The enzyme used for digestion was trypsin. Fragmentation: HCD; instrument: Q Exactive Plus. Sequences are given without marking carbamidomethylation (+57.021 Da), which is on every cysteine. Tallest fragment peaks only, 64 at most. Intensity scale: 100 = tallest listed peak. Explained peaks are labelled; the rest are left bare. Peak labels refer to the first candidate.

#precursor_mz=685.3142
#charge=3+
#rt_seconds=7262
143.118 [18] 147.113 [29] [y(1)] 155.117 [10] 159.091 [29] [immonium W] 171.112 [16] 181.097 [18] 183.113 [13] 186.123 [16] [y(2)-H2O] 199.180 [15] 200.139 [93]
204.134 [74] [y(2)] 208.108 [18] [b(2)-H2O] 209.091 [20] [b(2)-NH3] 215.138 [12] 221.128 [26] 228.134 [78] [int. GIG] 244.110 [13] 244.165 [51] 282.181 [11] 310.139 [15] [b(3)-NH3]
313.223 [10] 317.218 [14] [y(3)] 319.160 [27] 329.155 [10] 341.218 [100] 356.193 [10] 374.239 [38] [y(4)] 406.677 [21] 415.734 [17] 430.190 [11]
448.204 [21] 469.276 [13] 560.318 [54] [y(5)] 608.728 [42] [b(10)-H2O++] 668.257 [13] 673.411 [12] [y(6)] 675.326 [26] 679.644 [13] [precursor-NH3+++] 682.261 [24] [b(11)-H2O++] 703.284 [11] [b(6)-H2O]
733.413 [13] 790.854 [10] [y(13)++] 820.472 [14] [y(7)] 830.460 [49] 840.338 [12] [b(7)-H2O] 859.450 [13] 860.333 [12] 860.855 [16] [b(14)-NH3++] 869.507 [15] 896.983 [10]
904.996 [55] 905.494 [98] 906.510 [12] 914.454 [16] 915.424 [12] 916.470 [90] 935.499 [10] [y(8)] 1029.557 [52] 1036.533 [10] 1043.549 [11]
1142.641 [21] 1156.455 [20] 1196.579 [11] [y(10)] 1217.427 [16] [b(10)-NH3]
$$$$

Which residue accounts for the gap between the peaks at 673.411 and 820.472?
The gap amounts to 147.061; the matching residue is phenylalanine (F) at residue mass 147.068.

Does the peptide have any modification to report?
Negative.

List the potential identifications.
QPTFCSHCTDFIWGIGK - confident, 99%

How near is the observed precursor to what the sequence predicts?
Compared with the calculated m/z (685.3135), the error amounts to +1.1 ppm.